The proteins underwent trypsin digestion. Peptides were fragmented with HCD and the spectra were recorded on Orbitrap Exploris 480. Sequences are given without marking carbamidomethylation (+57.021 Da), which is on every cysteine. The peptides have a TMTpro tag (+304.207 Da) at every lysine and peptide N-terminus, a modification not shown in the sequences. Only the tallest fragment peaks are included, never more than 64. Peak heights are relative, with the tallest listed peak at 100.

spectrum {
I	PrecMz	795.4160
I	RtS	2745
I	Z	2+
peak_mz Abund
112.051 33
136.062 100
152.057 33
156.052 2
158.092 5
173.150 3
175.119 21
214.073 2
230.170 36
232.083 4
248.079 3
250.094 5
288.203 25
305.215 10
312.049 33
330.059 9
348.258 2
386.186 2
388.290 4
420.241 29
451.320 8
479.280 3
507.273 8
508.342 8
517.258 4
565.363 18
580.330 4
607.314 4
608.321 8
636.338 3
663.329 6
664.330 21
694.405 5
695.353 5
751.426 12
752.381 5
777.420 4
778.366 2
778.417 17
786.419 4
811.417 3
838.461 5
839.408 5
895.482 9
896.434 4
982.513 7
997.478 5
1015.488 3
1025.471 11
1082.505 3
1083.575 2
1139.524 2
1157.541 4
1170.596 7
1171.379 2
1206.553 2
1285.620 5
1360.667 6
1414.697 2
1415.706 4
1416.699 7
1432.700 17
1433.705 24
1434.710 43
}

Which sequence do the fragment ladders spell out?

The precursor is at m/z 795.4160, its charge is 2+, and its neutral mass is 1588.817 Da.

We read the y series from the C-terminus, starting from water plus a proton (19.018):
y1 451.320: +432.302 = K(+304.21)
y2 508.342: +57.022 = G
y3 565.363: +57.021 = G
y4 694.405: +129.042 = E
y5 751.426: +57.021 = G
y6 838.461: +87.035 = S
y7 895.482: +57.021 = G
y8 982.513: +87.031 = S
y10 1170.596: +188.083 = a gap that may be S + T (this step gives no order)
How far from the last y ion to MH+? 419.23 = D with the terminal +304.21

Take a proton (1.007) as the start and read the b series from the N-terminus:
b1 420.241: +419.234 = D with the terminal +304.21
b2 507.273: +87.032 = S
b3 608.321: +101.048 = T
b4 695.353: +87.032 = S
b5 752.381: +57.028 = G
b6 839.408: +87.027 = S
b7 896.434: +57.026 = G
b8 1025.471: +129.037 = E
b ion 1139.524: +114.053 = maybe N, or G + G
Delta (MH+ - H2O - last b): 432.29 = K(+304.21)

Result: DSTSGSGEGGK, 1588.819 Da (calculated).

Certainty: 0.99
What each peak is: 420.241 b1; 565.363 y3; 751.426 y5; 1025.471 b8; 305.215 intact tag; 895.482 y7; 508.342 y2; 451.320 y1; 608.321 b3; 507.273 b2; 982.513 y8; 1170.596 y10; 752.381 b5; 997.478 a8; 695.353 b4; 838.461 y6; 839.408 b6; 694.405 y4; 580.330 a3; 896.434 b7; 786.419 precursor-H2O++; 811.417 a6; 479.280 a2; 1139.524 b10